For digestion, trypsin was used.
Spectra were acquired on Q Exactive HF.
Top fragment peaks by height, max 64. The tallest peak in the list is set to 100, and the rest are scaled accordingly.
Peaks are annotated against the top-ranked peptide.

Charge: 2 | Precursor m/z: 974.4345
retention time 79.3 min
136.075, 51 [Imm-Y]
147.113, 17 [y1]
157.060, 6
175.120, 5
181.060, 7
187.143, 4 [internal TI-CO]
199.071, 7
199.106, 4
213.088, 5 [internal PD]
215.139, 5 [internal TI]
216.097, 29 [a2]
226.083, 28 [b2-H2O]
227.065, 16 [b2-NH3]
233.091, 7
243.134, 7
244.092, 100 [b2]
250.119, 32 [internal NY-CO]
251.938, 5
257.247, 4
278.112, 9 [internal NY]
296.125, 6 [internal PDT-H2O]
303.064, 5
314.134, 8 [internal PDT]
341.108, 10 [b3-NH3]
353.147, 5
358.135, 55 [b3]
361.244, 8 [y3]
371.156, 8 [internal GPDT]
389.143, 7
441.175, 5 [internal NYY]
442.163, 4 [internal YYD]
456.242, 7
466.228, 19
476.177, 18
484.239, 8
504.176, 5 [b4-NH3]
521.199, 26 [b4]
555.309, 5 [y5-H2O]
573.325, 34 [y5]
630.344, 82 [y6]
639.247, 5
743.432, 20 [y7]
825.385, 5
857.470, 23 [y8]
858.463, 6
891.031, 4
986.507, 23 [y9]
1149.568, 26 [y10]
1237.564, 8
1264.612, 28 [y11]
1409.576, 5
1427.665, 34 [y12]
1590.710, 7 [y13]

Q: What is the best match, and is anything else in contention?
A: NENYYDYENLGPDTIK
P(correct): 0.99

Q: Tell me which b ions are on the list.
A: b2, b3 and b4.

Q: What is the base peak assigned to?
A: m/z 244.092 corresponds to b2, i.e. the first 2 residues (NE), charge 1+.